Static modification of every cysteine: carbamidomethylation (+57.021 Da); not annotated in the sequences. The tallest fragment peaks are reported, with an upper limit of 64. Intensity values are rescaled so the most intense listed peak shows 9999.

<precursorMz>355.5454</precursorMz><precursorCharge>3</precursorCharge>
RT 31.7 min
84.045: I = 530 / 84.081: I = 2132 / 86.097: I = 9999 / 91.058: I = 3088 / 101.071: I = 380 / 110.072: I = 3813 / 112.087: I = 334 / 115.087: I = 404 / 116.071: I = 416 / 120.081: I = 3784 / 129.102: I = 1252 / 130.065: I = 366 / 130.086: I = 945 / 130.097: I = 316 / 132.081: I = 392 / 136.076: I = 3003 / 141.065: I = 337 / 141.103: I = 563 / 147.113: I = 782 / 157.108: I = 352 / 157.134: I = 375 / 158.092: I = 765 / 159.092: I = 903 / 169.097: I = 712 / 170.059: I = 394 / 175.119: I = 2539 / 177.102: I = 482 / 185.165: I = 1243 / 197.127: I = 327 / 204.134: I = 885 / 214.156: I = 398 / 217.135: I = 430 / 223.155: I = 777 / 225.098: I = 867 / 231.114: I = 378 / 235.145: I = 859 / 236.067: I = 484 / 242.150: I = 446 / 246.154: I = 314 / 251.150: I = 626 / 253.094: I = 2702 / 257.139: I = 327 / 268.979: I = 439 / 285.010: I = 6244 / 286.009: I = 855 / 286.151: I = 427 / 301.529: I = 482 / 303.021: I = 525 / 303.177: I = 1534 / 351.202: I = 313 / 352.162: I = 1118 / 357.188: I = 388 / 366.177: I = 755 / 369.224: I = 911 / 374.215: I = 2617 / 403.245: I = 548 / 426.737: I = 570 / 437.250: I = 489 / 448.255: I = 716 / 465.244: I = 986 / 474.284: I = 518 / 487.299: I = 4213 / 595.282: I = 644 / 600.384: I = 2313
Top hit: LVDHILAGAR
Assignment confidence: very high
Mods: none
Theoretical neutral mass: 1063.6138 Da
Precursor error: +0.5 ppm
Bonds covered: 8 of 9
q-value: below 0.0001
Protein match: Carminomycin 4-O-methyltransferase DnrK (dnrK, Q06528)
Measured neutral mass: 1063.614 Da
Stretches of unproven order: L1-V2
Matched peaks: {"86.097": "immonium L/I", "110.072": "immonium H", "112.087": "immonium R-NH3", "157.108": "y1-H2O", "158.092": "y1-NH3", "175.119": "y1", "185.165": "a2", "223.155": "int HI-CO", "225.098": "int DH-CO", "242.150": "int LAG", "246.154": "y2", "251.150": "int HI", "253.094": "int DH", "286.151": "y3-NH3", "303.177": "y3", "352.162": "int VDH", "357.188": "y4-NH3", "366.177": "int DHI", "369.224": "y7++", "374.215": "y4", "426.737": "y8++", "437.250": "a4", "465.244": "b4", "487.299": "y5", "600.384": "y6"}

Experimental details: The sample analysed here came from Streptomyces peucetius subsp. caesius. Proteins were subjected to digestion with trypsin. MS instrument: Q Exactive HF | fragmentation: HCD.